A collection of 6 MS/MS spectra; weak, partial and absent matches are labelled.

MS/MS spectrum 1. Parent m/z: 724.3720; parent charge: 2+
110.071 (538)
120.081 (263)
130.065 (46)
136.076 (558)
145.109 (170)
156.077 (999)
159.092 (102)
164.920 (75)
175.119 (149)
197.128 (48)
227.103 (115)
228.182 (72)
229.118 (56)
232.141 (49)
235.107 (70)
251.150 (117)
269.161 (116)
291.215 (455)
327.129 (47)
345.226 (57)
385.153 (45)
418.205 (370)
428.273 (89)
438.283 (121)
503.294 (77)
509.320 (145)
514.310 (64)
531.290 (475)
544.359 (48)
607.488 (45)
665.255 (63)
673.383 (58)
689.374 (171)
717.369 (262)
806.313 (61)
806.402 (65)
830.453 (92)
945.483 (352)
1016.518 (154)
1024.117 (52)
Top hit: [iTRAQ4plex]-SGELWLDAYLH
Confidence: very high
PTMs: an iTRAQ 4-plex tag on the N-terminus; Mass error: +2.0 ppm; Bond coverage: 9 of 10; Organism: Mus musculus; Peptide ends: one end was not made by the enzyme
Peaks accounted for:
156.077,y1
269.161,y2
232.141,b1
418.205,b3
531.290,b4
717.369,b5
830.453,b6
945.483,b7
1016.518,b8
251.150,y2-H2O
503.294,a4
689.374,a5
229.118,internal LD
235.107,internal AY
110.071,immonium H
136.076,immonium Y
159.092,immonium W
145.109,whole tag

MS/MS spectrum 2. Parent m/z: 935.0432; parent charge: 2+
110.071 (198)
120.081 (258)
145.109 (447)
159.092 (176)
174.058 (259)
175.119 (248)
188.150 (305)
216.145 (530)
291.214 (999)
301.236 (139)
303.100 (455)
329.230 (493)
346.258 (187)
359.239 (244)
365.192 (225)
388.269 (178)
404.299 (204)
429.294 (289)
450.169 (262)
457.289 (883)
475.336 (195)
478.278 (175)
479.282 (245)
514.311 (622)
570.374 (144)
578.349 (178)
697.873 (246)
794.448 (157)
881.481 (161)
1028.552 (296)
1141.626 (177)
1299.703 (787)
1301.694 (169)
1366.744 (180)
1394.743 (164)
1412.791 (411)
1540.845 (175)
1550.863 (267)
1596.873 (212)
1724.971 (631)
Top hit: [iTRAQ4plex]-ALQLGTLFSPAEALK[iTRAQ4plex] + a sodium ion in place of a proton (+21.982 Da) (site open)
Confidence: high
Organism: Mus musculus
Peaks accounted for:
291.214,y1
404.299,y2
475.336,y3
794.448,y6
881.481,y7
1028.552,y8
1141.626,y9
1299.703,y11
1412.791,y12
1540.845,y13
216.145,b1
329.230,b2
457.289,b3
570.374,b4
1394.743,b12
188.150,a1
301.236,a2
429.294,a3
1366.744,a12
120.081,immonium F
145.109,whole tag

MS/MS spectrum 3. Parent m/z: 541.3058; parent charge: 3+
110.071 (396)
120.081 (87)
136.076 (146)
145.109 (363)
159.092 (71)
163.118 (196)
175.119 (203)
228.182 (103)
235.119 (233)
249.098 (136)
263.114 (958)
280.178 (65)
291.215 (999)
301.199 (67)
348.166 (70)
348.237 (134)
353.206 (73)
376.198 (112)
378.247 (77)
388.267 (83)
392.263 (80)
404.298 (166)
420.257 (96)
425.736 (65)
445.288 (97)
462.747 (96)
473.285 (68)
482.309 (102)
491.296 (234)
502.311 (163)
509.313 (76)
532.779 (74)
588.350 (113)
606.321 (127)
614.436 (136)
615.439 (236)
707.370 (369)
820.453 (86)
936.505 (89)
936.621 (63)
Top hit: [iTRAQ4plex]-FMN[Deamidated]K[iTRAQ4plex]NPVGPGK[iTRAQ4plex]
Confidence: moderate
Next best: [iTRAQ4plex]-FMNK[iTRAQ4plex]N[Deamidated]PVGPGK[iTRAQ4plex] (very low)
The peaks do not settle the modification site.
Organism: Mus musculus
Peaks accounted for (best match):
291.215,y1
348.237,y2
445.288,y3
502.311,y4
462.747,b5++
120.081,immonium F
145.109,whole tag

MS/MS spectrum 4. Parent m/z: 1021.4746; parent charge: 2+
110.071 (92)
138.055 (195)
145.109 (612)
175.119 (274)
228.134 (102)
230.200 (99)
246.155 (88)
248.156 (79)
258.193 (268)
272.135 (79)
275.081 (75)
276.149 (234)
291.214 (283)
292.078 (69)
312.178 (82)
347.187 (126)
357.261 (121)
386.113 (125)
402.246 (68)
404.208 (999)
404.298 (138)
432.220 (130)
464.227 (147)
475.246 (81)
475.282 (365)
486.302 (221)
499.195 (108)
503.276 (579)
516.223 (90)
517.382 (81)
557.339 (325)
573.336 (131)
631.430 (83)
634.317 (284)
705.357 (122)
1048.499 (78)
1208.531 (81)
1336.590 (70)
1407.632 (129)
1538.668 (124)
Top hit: [iTRAQ4plex]-MAGVMAQC[Carbamidomethyl]GGLQC[Carbamidomethyl]MLNR as its M+1 isotope
Confidence: very high
PTMs: an iTRAQ 4-plex tag on the N-terminus, carbamidomethylation on C8 and carbamidomethylation on C13; Bond coverage: 10 of 16; Organism: Mus musculus
Peaks accounted for:
175.119,y1
402.246,y3
1048.499,y9
1208.531,y10
1336.590,y11
1407.632,y12
1538.668,y13
276.149,b1
347.187,b2
404.208,b3
503.276,b4
634.317,b5
705.357,b6
272.135,y2-NH3
248.156,a1
475.282,a4
228.134,internal LN
275.081,internal C[Carbamidomethyl]GG
292.078,internal C[Carbamidomethyl]M
145.109,whole tag

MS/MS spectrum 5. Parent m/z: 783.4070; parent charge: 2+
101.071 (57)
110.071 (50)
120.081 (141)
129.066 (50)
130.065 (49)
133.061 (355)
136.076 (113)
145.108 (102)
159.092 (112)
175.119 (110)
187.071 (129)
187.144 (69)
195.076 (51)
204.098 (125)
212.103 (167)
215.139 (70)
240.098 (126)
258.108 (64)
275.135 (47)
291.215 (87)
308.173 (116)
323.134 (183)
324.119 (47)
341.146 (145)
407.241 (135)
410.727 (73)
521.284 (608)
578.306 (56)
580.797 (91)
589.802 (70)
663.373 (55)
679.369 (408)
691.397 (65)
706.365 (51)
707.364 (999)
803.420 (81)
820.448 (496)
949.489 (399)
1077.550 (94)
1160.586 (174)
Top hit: [iTRAQ4plex]-YVNWIQ[Deamidated]QTIAAN
Confidence: very high
PTMs: an iTRAQ 4-plex tag on the N-terminus and deamidation on Q6; Mass error: -0.8 ppm; Bond coverage: 10 of 11
Peaks accounted for:
133.061,y1
204.098,y2
275.135,y3
308.173,b1
407.241,b2
521.284,b3
707.364,b4
820.448,b5
949.489,b6
1077.550,b7
187.071,y2-NH3
258.108,y3-NH3
803.420,b5-NH3
1160.586,b8-H2O
679.369,a4
187.144,internal TI-CO
215.139,internal TI
101.071,immonium Q
136.076,immonium Y
159.092,immonium W
145.108,whole tag

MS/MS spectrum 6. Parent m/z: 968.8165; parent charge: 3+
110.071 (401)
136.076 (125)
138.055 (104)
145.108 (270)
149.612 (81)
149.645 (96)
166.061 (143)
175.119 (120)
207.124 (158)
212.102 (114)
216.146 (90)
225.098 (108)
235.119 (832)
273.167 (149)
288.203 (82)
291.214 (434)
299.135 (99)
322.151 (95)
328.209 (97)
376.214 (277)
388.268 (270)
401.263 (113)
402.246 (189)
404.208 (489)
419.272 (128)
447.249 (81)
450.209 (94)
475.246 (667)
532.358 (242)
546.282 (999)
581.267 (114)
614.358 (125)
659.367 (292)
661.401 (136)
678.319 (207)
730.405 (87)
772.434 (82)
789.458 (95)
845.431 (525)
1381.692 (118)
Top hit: [iTRAQ4plex]-AGMAAIADPHSQLDPNSMYQELQK[iTRAQ4plex] as its M+1 isotope
Confidence: very high
PTMs: an iTRAQ 4-plex tag on the N-terminus and an iTRAQ 4-plex tag on K24; Bond coverage: 14 of 23; Organism: Mus musculus
Peaks accounted for:
291.214,y1
419.272,y2
532.358,y3
661.401,y4
789.458,y5
1381.692,y10
216.146,b1
273.167,b2
404.208,b3
475.246,b4
546.282,b5
659.367,b6
730.405,b7
845.431,b8
401.263,y2-H2O
402.246,y2-NH3
772.434,y5-NH3
376.214,a3
447.249,a4
207.124,internal PH-CO
212.102,internal PN
225.098,internal HS
235.119,internal PH
299.135,internal PNS
322.151,internal PHS
450.209,internal PHSQ
678.319,internal PHSQLD
110.071,immonium H
136.076,immonium Y
145.108,whole tag

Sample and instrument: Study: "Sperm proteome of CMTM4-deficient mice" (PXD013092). The analysed material came from Mus musculus. Sample conditions: material: sperm; itraq mix: Cmtm4 knockout and wild type. Cleavage enzyme: trypsin. The measurements were made on Q Exactive.